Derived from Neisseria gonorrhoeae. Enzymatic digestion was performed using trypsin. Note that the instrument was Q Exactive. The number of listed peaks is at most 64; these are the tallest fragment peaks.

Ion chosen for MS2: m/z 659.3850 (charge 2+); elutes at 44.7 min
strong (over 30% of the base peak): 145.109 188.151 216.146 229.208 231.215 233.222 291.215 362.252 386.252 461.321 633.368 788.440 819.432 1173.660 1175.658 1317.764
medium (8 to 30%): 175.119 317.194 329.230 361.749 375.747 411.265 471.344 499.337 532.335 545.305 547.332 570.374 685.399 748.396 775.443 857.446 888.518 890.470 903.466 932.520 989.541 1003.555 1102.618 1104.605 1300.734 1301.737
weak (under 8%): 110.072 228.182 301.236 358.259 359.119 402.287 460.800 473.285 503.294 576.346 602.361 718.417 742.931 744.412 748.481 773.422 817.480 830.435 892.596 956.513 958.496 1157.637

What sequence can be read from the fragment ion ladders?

A precursor at m/z 659.3850 with charge 2+ means a neutral mass of 1316.755 Da.

The y ions, taken from the C-terminus, build up from water plus a proton (19.018):
y1 291.215: +272.197 = K(+144.10)
y2 362.252: +71.037 = A
y3 461.321: +99.069 = V
y4 576.346: +115.025 = D
y5 633.368: +57.022 = G
y6 748.396: +115.028 = D
y7 819.432: +71.036 = A
y8 932.520: +113.088 = L/I
y9 989.541: +57.021 = G
y10 1102.618: +113.077 = L/I
Gap between the last y ion and the whole peptide (MH+): 215.14 = A with the terminal +144.10

b series, N-terminal residue first, counted from a proton (1.007):
b1 216.146: +215.139 = A with the terminal +144.10
b2 329.230: +113.084 = L/I
b3 386.252: +57.022 = G
b4 499.337: +113.085 = L/I
b5 570.374: +71.037 = A
b6 685.399: +115.025 = D
b8 857.446: +172.047 = perhaps D + G (order unknown)
b9 956.513: +99.067 = V
How far from the last b ion to MH+ minus water? 343.24 = perhaps A + K(+144.10) (order unknown)

The match is the peptide [iTRAQ4plex]-ALGIADGDVAK[iTRAQ4plex]. Its calculated mass is 1316.754 Da. The steps do not tell L from I, so the letters chosen there are not shown by the ladders.

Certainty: 0.99
Fragment ions:
parent: 1317.764
y1: 291.215
y2: 362.252
b3: 386.252
b1: 216.146
y7: 819.432
y5: 633.368
y3: 461.321
tag ion: 145.109
a1: 188.151
y9: 989.541
b4: 499.337
b8: 857.446
y10: 1102.618
y6: 748.396
a4: 471.344
b6: 685.399
b2: 329.230
y8: 932.520
b5: 570.374
y4: 576.346
internal ADGD: 359.119
a2: 301.236
a3: 358.259
b9: 956.513
Likely interfering peptide: [iTRAQ4plex]-ATLDDLGQAK[iTRAQ4plex], 2+, precursor 660.38. Ions: b2 317.194, b4 545.305, y4 547.332, y6 775.443, b7 830.435, y7 890.470, b8 958.496, y8 1003.555, y9 1104.605